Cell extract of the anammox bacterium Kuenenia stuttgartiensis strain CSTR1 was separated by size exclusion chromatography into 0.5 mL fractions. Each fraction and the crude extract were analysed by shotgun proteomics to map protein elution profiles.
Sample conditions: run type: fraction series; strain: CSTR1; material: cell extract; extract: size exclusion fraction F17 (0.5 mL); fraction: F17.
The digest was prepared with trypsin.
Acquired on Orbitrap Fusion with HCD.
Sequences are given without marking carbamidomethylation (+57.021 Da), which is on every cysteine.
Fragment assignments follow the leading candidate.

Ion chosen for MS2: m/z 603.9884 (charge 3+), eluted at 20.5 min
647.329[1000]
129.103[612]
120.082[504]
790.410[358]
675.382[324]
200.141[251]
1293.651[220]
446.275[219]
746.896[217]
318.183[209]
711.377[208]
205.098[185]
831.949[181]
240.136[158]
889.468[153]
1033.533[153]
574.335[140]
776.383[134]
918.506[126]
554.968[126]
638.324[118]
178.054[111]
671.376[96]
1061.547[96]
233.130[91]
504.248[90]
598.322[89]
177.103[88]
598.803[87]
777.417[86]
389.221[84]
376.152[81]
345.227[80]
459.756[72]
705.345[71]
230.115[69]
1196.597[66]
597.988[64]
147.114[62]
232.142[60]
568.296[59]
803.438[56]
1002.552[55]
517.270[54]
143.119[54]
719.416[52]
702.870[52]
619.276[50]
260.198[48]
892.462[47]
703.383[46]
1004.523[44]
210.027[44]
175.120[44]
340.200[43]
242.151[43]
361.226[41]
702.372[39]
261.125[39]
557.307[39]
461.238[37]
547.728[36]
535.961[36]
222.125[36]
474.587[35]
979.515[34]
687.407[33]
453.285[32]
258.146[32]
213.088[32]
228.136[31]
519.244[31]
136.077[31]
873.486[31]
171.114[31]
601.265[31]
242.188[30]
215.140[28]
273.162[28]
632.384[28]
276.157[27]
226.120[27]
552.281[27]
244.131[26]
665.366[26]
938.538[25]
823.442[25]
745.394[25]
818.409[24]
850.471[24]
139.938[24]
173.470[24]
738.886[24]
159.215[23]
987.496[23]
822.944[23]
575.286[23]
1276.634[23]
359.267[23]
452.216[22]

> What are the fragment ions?
| m/z | ion |
|---|---|
| 120.08 | Imm-F |
| 136.08 | Imm-Y |
| 143.12 | internal GI-CO |
| 171.11 | internal GI |
| 175.12 | y1 |
| 177.10 | a2 |
| 200.14 | internal AK |
| 205.10 | b2 |
| 215.14 | internal TL |
| 230.12 | internal TQ |
| 232.14 | y2 |
| 233.13 | internal PY-CO |
| 242.15 | internal GIA |
| 244.13 | internal DK |
| 261.13 | internal PY |
| 318.18 | b3 |
| 345.23 | y3 |
| 361.23 | a4 |
| 376.15 | internal PYD |
| 389.22 | b4 |
| 446.28 | y4 |
| 459.76 | y8++ |
| 504.25 | internal KPYD |
| 517.27 | y9++ |
| 535.96 | y14+++ |
| 554.97 | y15+++ |
| 557.31 | y5-NH3 |
| 568.30 | b10++ |
| 574.34 | y5 |
| 597.99 | parent-H2O+++ |
| 598.32 | parent-NH3+++ |
| 598.80 | y10++ |
| 619.28 | internal PYDKD |
| 638.32 | y11-H2O++ |
| 647.33 | y11++ |
| 675.38 | y6 |
| 702.37 | y12-H2O++ |
| 702.87 | y12-NH3++ |
| 711.38 | y12++ |
| 746.90 | y13++ |
| 790.41 | y7 |
| 803.44 | y14++ |
| 822.94 | y15-H2O++ |
| 823.44 | y15-NH3++ |
| 831.95 | y15++ |
| 892.46 | b8 |
| 918.51 | y8 |
| 1002.55 | b9-H2O |
| 1033.53 | y9 |
| 1196.60 | y10 |
| 1276.63 | y11-NH3 |
| 1293.65 | y11 |

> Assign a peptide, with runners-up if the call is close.
* FGIAKPYDKDTQTLGR: firm